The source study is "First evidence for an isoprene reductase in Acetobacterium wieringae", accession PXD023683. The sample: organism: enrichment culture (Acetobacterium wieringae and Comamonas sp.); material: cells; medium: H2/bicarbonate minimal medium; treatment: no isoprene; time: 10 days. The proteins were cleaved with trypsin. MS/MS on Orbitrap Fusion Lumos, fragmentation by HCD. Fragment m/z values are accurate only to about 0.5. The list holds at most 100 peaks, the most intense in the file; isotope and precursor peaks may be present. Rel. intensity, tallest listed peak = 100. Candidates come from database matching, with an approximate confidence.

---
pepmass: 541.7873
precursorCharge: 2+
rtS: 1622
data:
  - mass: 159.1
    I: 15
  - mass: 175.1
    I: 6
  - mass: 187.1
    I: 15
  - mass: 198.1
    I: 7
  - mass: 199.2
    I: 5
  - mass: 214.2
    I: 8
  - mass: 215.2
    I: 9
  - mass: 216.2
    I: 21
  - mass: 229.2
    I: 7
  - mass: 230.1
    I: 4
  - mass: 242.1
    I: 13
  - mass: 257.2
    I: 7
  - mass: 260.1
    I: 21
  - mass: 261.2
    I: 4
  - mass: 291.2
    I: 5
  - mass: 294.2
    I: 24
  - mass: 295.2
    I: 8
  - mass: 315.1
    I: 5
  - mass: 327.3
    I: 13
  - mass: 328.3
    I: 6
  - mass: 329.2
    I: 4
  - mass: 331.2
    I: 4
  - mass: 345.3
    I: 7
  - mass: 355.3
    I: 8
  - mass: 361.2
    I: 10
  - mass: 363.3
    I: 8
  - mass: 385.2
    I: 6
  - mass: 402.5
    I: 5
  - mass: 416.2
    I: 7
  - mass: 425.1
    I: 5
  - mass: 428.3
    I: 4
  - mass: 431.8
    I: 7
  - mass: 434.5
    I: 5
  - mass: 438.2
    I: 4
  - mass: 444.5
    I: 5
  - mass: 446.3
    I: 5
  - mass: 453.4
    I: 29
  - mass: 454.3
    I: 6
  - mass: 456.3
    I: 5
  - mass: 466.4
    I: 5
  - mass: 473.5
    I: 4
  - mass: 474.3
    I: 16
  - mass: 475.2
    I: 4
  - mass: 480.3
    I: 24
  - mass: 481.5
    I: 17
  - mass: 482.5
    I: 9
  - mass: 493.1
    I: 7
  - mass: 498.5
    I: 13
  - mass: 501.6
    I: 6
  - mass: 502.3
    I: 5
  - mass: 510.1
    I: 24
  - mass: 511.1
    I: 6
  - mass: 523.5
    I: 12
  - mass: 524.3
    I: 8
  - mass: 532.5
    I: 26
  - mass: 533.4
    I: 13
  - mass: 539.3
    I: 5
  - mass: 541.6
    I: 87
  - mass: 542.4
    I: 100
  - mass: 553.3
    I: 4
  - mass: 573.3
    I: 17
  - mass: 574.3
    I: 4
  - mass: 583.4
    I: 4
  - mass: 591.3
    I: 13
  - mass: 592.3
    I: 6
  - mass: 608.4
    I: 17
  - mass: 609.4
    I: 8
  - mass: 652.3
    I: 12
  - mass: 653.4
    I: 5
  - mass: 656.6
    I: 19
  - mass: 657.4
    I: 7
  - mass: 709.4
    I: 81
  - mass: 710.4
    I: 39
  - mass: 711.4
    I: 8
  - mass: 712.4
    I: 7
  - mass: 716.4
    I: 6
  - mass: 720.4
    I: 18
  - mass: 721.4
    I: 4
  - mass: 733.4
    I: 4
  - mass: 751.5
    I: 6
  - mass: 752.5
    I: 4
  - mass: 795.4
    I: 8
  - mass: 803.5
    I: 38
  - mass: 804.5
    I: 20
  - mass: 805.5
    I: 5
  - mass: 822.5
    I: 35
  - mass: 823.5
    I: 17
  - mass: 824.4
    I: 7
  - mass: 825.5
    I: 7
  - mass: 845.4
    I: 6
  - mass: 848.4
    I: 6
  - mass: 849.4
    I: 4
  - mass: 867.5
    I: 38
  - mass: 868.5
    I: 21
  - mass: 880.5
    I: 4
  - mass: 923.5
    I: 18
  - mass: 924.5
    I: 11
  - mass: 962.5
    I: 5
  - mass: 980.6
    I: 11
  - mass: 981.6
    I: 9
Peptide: SKFM(ox)VIGER
Estimated probability: 0.99
PTMs: oxidation on M4
Precursor mass error: +1.0 ppm
Explained intensity: 19%
Cleavages seen: 7 of 8
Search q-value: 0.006
Neutral mass: 1081.560 Da
Peaks accounted for: y7+ = 867.5, parent-H2O++ = 532.5, y7+ isotope = 868.5, b2+ = 216.2, y6+ = 720.4, y5+ = 573.3, y4+ = 474.3, y8++ = 498.5, b5-H2O+ = 591.3, y3+ = 361.2, b3+ = 363.3, b3-H2O+ = 345.3, b2-H2O+ = 198.1, y1+ = 175.1, a7+ = 751.5, y4-H2O+ = 456.3, y4+ isotope = 475.2, y5+ isotope = 574.3, y6+ isotope = 721.4, a8+ = 880.5